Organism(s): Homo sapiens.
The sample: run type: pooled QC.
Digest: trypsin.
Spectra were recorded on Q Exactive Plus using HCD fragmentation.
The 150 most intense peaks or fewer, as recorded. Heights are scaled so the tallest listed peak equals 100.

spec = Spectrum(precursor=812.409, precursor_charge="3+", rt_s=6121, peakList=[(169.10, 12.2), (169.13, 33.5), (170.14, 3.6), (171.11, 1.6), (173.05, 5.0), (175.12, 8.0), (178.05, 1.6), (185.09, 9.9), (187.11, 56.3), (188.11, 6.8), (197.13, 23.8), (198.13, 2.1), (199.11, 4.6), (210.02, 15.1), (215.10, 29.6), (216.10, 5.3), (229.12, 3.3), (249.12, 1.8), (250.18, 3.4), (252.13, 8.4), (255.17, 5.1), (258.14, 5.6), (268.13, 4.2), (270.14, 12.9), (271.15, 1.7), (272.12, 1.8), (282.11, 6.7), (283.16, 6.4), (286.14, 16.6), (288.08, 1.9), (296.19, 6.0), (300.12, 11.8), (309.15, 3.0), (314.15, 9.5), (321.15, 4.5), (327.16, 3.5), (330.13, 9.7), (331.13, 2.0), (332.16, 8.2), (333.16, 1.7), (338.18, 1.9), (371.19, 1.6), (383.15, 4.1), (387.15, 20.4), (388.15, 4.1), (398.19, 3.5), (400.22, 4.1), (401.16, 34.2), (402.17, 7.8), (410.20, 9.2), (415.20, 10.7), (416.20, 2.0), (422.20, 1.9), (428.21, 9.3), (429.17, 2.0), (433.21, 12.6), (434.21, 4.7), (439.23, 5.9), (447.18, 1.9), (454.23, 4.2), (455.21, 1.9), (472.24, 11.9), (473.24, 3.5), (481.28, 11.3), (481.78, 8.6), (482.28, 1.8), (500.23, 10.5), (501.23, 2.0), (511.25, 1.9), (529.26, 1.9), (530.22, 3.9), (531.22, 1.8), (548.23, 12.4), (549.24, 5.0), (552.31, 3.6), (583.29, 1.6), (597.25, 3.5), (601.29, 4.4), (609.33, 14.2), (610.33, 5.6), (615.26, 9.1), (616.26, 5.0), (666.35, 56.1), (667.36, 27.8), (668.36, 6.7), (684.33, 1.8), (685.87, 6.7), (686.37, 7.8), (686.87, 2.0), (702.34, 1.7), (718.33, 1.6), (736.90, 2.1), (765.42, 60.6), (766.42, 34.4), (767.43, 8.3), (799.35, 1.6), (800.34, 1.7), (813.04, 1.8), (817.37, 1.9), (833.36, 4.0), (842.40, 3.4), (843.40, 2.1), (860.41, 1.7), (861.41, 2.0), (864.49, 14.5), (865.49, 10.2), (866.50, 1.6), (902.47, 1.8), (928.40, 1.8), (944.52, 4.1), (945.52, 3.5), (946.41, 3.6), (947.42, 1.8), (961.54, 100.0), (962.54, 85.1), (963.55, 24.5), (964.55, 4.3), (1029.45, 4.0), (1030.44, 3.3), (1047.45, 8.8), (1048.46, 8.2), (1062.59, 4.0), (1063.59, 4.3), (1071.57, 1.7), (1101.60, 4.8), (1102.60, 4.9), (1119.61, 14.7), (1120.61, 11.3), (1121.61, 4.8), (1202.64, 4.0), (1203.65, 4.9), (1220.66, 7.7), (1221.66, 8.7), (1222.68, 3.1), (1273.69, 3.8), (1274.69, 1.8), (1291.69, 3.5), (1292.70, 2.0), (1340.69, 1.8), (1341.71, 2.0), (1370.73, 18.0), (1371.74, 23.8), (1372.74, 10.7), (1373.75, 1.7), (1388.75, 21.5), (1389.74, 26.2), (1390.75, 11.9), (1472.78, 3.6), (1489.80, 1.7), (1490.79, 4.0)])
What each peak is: y1 +R = 175.12, y2 +Y = 338.18, y3 +T = 439.23, y4 +L = 552.31, y5 +G = 609.33, y6 +G = 666.35, y7 +V = 765.42, y8 +V = 864.49, y9 +P = 961.54, y9²⁺ = 481.28, y10 +T = 1062.59, y11 +G = 1119.61, y12 +T = 1220.66, y13 +A = 1291.69, y14 +P = 1388.75, y15 +T = 1489.80, b2 +DV = 215.10, b3 +D = 330.13, b4 +G = 387.15, b5 +L = 500.23, b6 +D = 615.26, b9 +PSF = 946.41, b10 +T = 1047.45, y2-NH3 = 321.15, y3-NH3 = 422.20, y9-NH3 = 944.52, y11-H2O = 1101.60, y12-H2O = 1202.64, y13-H2O = 1273.69, y14-H2O = 1370.73, y14-H2O²⁺ = 685.87, y18-NH3²⁺ = 902.47, b9-H2O = 928.40, b10-H2O = 1029.45, a2 = 187.11, a5 = 472.24, PA internal = 169.10, PV-CO internal = 169.13, GL internal = 171.11, DG internal = 173.05, PS internal = 185.09, PV internal = 197.13, TP internal = 199.11, LD internal = 229.12, FT internal = 249.12, TPA-H2O internal = 252.13, TPA internal = 270.14, VDG internal = 272.12, DPS-H2O internal = 282.11, DGL internal = 286.14, PVV internal = 296.19, DPS internal = 300.12, PSF-H2O internal = 314.15, PATG internal = 327.16, PSF internal = 332.16, TPAT internal = 371.19, DGLD internal = 401.16, PATGT internal = 428.21, PSFT internal = 433.21, DPSF internal = 447.18, PSFTPA internal = 601.29, PV-CO internal 13C = 170.14, a2 13C = 188.11, PV internal 13C = 198.13, b2 13C = 216.10, TPA internal 13C = 271.15, b3 13C = 331.13, PSF internal 13C = 333.16, b4 13C = 388.15, DGLD internal 13C = 402.17, PSFT internal 13C = 434.21, a5 13C = 473.24, y9²⁺ 13C = 481.78, y9²⁺ 13C2 = 482.28, y5 13C = 610.33, b6 13C = 616.26, y6 13C = 667.36, y6 13C2 = 668.36, y14-H2O²⁺ 13C = 686.37, y14-H2O²⁺ 13C2 = 686.87, y7 13C = 766.42, y7 13C2 = 767.43, y8 13C = 865.49, y8 13C2 = 866.50, y9-NH3 13C = 945.52, b9 13C = 947.42, y9 13C = 962.54, y9 13C2 = 963.55, y9 13C3 = 964.55, b10-H2O 13C = 1030.44, b10 13C = 1048.46, y10 13C = 1063.59, y11-H2O 13C = 1102.60, y11 13C = 1120.61, y11 13C2 = 1121.61, y12-H2O 13C = 1203.65, y12 13C = 1221.66, y13-H2O 13C = 1274.69, y13 13C = 1292.70, y14-H2O 13C = 1371.74, y14-H2O 13C2 = 1372.74, y14-H2O 13C3 = 1373.75, y14 13C = 1389.74, y14 13C2 = 1390.75
Proposed sequence: DVDGLDPSFTPATGTPVVGGLTYR
Assignment confidence: almost certain
Also possible: none found
Modified residues: none | Formula: C108H167N27O37 | Theoretical neutral mass: 2434.2016 Da | Backbone bonds with an ion: 20 of 23 | Source protein: Arginase-1 (ARG1, P05089) | Location: 232-255 | Residues the ladder does not order: D1-V2, P7-F9